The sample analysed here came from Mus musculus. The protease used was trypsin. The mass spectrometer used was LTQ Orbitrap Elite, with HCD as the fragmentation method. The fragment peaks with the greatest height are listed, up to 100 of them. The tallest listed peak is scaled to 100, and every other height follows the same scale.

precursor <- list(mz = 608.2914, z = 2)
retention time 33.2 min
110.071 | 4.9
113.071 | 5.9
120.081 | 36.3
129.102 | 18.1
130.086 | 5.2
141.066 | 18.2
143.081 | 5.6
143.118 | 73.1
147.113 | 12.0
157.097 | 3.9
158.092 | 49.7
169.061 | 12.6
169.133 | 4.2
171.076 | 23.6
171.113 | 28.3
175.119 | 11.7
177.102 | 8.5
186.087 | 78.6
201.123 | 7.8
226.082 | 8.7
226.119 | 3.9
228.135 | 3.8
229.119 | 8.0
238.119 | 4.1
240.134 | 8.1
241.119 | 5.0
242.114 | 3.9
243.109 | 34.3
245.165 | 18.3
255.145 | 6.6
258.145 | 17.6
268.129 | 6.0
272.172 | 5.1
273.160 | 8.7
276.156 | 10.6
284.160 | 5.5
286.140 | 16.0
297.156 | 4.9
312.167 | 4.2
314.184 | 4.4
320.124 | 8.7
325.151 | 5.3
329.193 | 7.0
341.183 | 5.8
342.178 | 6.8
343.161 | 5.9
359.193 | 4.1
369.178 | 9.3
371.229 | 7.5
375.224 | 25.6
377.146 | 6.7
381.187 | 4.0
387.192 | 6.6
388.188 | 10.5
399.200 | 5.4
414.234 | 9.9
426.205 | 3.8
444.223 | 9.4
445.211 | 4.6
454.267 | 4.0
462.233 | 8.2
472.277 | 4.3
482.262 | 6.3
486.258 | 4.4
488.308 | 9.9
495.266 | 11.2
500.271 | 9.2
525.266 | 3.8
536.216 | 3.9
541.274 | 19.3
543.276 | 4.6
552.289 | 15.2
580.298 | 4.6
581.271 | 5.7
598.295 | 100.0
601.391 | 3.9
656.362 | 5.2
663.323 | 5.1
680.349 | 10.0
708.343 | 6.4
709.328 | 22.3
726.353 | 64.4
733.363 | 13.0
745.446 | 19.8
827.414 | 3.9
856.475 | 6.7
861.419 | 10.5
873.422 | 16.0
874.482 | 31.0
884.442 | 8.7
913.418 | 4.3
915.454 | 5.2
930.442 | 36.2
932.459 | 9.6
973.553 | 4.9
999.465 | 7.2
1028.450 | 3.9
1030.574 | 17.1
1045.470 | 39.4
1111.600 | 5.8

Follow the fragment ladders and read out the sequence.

For the precursor at m/z 608.2914 in charge state 2+, the neutral mass is 1214.568 Da.

Reading the y ions from the C-terminus, with water plus a proton (19.018) as the start:
y1 175.119: +156.101 = R
y2 272.172: +97.053 = P
y3 329.193: +57.021 = G
y4 444.223: +115.030 = a gap consistent with D
y5 541.274: +97.051 = P
y6 598.295: +57.021 = G
y7 726.353: +128.058 = Q
y8 873.422: +147.069 = F
y9 930.442: +57.020 = G
y10 1045.470: +115.028 = D
Between the last y ion and the whole peptide (MH+): 170.11 = a gap that fits A + V, or G + L/I (order open)

Here is the b series, read from the N-terminus and starting from a proton (1.007):
b2 171.113: +170.106 = a gap that fits A + V, or G + L/I (order open)
b3 286.140: +115.027 = D
b4 343.161: +57.021 = G

Combined: {170.106}DGFQGP{115.030}GPR. These steps give only the mass of each gap.

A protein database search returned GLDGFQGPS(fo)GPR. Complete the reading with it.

GL accounts for the 170.106 gap (calc. 170.106).
S(fo) accounts for the 115.030 gap (calc. 115.027).
The whole peptide comes to 1214.568 Da, against 1214.568 measured.

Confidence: probable, 90%
Ion assignments:
* 120.081 = imm F
* 143.118 = a2+
* 158.092 = y1-NH3+
* 171.113 = b2+
* 175.119 = y1+
* 186.087 = int QG
* 201.123 = int LD-CO
* 229.119 = int LD
* 255.145 = y2-NH3+
* 258.145 = a3+
* 268.129 = b3-H2O+
* 272.172 = y2+
* 286.140 = b3+
* 312.167 = y3-NH3+
* 320.124 = int DGF
* 325.151 = b4-H2O+
* 329.193 = y3+
* 343.161 = b4+
* 444.223 = y4+
* 541.274 = y5+
* 581.271 = y6-NH3+
* 598.295 = y6+
* 708.343 = y7-H2O+
* 709.328 = y7-NH3+
* 726.353 = y7+
* 873.422 = y8+
* 913.418 = y9-NH3+
* 930.442 = y9+
* 1028.450 = y10-NH3+
* 1045.470 = y10+